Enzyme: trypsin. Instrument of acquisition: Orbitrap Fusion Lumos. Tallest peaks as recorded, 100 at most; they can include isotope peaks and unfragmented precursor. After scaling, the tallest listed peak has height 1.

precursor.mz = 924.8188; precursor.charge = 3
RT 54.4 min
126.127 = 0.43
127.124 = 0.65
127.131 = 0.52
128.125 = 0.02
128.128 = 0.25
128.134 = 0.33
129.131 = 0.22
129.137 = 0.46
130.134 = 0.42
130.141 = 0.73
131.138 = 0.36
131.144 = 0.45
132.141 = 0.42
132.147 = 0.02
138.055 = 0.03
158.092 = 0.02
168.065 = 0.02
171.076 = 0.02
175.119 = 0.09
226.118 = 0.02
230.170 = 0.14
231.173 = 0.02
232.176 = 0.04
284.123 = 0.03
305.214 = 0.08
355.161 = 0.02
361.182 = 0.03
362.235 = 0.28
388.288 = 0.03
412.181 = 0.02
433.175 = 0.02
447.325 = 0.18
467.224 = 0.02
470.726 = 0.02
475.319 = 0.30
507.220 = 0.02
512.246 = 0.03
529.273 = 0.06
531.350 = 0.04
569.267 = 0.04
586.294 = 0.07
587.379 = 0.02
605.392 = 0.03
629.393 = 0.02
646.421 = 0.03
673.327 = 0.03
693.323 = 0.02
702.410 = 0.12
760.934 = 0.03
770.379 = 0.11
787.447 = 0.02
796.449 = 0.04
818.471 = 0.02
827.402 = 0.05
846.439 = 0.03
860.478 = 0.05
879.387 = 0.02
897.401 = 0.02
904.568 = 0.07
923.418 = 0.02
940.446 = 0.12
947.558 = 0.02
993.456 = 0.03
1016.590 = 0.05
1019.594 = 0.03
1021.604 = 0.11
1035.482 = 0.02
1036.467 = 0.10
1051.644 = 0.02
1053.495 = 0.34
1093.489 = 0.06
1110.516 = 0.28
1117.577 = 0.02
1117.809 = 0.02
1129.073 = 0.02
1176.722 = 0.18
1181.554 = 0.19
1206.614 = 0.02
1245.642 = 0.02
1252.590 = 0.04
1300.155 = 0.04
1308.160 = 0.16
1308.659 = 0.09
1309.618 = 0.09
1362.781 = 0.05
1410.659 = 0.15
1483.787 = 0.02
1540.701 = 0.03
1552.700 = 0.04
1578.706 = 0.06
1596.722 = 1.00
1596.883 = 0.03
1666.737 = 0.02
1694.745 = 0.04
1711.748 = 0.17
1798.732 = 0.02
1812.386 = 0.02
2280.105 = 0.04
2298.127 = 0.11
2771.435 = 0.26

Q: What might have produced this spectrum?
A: [+304.2071]-GLPGK[+304.2071]DGETGAAGP[+15.9949]P[+15.9949]GPSGPAGER
Estimated confidence: 0.90
Other contenders: none found

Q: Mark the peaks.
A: 1596.722 [y18] | 130.141 [tag reporter] | 127.124 [tag reporter] | 127.131 [tag reporter] | 129.137 [tag reporter] | 131.144 [tag reporter] | 126.127 [tag reporter] | 132.141 [tag reporter] | 130.134 [tag reporter] | 131.138 [tag reporter] | 1053.495 [y11] | 128.134 [tag reporter] | 475.319 [b2] | 1110.516 [y12] | 362.235 [b1] | 128.128 [tag reporter] | 129.131 [tag reporter] | 1181.554 [y13] | 1176.722 [b6] | 447.325 [a2] | 1711.748 [y19] | 1410.659 [y16] | 702.410 [int(PGK[+304.2071]D)] | 940.446 [y10] | 2298.127 [y22] | 770.379 [y8] | 1036.467 [y11-NH3] | 175.119 [y1] | 1309.618 [y15] | 305.214 [whole tag] | 586.294 [y6] | 1578.706 [y18-H2O] | 1093.489 [y12-NH3] | 529.273 [y5] | 827.402 [y9] | 860.478 [b13++] | 1362.781 [b8] | 796.449 [b11++] | 1252.590 [y14] | 2280.105 [y22-H2O] | 531.350 [b5++] | 569.267 [y6-NH3] | 284.123 [int(GP[+15.9949]P[+15.9949])] | 361.182 [y3] | 512.246 [y5-NH3] | 760.934 [b10++] | 673.327 [y7] | 1035.482 [y11-H2O] | 587.379 [int(PGK[+304.2071])] | 629.393 [b4] | 158.092 [y1-NH3] | 128.125 [tag reporter] | 171.076 [int(GP[+15.9949])] | 226.118 [int(GPA)] | 412.181 [int(P[+15.9949]GPSG)] | 470.726 [y10++] | 787.447 [b11-H2O++] | 132.147 [tag reporter] | 467.224 [int(PSGPAG)] | 355.161 [int(AGP[+15.9949]P[+15.9949])]